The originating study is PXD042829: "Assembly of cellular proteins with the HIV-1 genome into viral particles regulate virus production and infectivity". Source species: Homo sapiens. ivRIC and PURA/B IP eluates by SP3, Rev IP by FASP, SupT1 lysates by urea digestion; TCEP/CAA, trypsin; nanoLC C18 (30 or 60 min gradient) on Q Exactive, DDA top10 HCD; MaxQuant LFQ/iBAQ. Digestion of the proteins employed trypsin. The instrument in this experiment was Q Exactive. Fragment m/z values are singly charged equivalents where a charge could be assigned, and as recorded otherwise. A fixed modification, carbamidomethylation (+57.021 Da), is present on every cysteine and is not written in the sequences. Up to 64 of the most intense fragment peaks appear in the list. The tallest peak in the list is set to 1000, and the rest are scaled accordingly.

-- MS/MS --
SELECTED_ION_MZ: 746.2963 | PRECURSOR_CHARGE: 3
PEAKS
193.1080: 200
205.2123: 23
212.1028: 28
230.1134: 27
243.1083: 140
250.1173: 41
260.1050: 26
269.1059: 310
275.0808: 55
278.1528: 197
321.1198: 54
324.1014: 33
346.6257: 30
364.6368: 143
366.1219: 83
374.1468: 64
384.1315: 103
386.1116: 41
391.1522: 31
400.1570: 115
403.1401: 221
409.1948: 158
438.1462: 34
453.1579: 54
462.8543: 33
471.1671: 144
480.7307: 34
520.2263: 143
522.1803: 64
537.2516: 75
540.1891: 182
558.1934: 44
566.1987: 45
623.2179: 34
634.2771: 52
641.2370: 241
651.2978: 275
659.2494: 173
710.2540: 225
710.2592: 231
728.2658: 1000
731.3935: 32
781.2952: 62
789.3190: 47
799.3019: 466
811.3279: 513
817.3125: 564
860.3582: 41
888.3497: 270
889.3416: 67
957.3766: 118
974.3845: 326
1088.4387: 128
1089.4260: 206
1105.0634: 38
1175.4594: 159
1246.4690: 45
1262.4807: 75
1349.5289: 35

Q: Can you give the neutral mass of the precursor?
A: Neutral mass: 2235.867 Da; formula: (m/z − 1.00728) × 3.

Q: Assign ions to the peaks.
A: 212.1028 -> int. SAA-H2O, 230.1134 -> int. SAA, 243.1083 -> int. NQ, 260.1050 -> int. QM, 269.1059 -> b2, 275.0808 -> int. CN, 278.1528 -> y2, 321.1198 -> b6-H2O^2+, 324.1014 -> int. YC, 364.6368 -> b7-H2O^2+, 366.1219 -> b3-H2O, 374.1468 -> int. NQM, 384.1315 -> b3, 400.1570 -> b8-H2O^2+, 403.1401 -> int. CNQ, 409.1948 -> y3, 438.1462 -> int. NYC, 453.1579 -> b4-H2O, 471.1671 -> b4, 520.2263 -> y4-NH3, 537.2516 -> y4, 540.1891 -> b5-H2O, 558.1934 -> b5, 566.1987 -> int. YCNQ, 634.2771 -> y5-NH3, 641.2370 -> b6-H2O, 651.2978 -> y5, 659.2494 -> b6, 728.2658 -> b7-H2O, 781.2952 -> y14-NH3^2+, 789.3190 -> a8, 799.3019 -> b8-H2O, 811.3279 -> y6, 817.3125 -> b8, 860.3582 -> a9, 888.3497 -> b9, 957.3766 -> b10-H2O, 974.3845 -> y7, 1088.4387 -> y8, 1175.4594 -> y9, 1246.4690 -> b13-NH3, 1262.4807 -> y10, 1349.5289 -> y11

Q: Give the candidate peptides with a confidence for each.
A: HMDSSTSAASSSNYCNQMMK (99%)

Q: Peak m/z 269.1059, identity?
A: The signal at m/z 269.1059 is annotated b2: the first 2 residues (HM), charge 1+.

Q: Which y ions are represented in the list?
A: y2, y3, y4, y5, y6, y7, y8, y9, y10 and y11.

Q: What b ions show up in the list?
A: b2, b3, b4, b5, b6, b8 and b9.